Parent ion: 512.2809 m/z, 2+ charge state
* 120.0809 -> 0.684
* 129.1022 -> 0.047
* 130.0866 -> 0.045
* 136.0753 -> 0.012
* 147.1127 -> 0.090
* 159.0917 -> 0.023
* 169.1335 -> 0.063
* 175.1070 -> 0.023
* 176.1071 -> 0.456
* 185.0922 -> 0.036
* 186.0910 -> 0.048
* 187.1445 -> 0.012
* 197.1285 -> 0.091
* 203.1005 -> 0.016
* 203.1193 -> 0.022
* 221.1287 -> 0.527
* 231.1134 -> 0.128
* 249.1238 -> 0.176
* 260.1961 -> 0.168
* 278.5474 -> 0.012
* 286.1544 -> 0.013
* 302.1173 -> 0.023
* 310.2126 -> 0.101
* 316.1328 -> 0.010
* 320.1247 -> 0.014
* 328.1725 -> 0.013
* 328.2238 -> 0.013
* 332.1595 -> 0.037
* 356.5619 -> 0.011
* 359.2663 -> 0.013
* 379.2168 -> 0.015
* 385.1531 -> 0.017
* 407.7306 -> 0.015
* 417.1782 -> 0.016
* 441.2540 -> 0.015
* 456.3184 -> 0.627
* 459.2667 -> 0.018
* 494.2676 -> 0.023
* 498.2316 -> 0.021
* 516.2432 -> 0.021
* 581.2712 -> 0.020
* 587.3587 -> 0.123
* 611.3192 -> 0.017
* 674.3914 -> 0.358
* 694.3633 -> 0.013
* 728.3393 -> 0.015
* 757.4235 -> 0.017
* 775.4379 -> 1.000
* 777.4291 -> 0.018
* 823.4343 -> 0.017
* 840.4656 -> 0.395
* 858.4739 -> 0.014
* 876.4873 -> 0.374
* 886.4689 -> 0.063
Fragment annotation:
147.11: y_1+ +K
260.20: y_2+ +L
359.27: y_3+ +V
456.32: y_4+ +P
587.36: y_5+ +M
674.39: y_6+ +S
775.44: y_7+ +T
876.49: y_8+ +T
249.12: b_2+ +FT
129.10: y_1-H2O+
130.09: y_1-NH3+
757.42: y_7-H2O+
379.22: y_7-H2O++
858.47: y_8-H2O+
231.11: b_2-H2O+
332.16: b_3-H2O+
221.13: a_2+
169.13: int(PV-CO)
197.13: int(PV)
310.21: int(PVL)
316.13: int(SMP)
417.18: int(TSMP)
441.25: int(MPVL)
120.08: Imm-F
Candidate sequences:
1. FTTSMPVLK (secure)
Molecular formula: C47H78N10O13S
Matched intensity: 77%
Backbone bonds with an ion: 8 of 8
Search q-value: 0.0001
Protein: Ecdysteroid-regulated 16 kDa protein-like (LOC113503728, A0A7E5WMM5)
Precursor neutral mass: 1022.547 Da
Residues the ladder does not order: none

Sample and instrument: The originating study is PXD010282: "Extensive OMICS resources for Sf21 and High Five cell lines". The study covers Spodoptera frugiperda and Trichoplusia ni. Sample details: strain: High Five; material: cells; extract: tryptic peptides, high pH reversed-phase prefractionated; method: MaxQuant Andromeda peak list, HCD FTMS. The digesting enzyme was trypsin. The peak lists were processed by MaxQuant, which moves fragments of known charge to their 1+ m/z.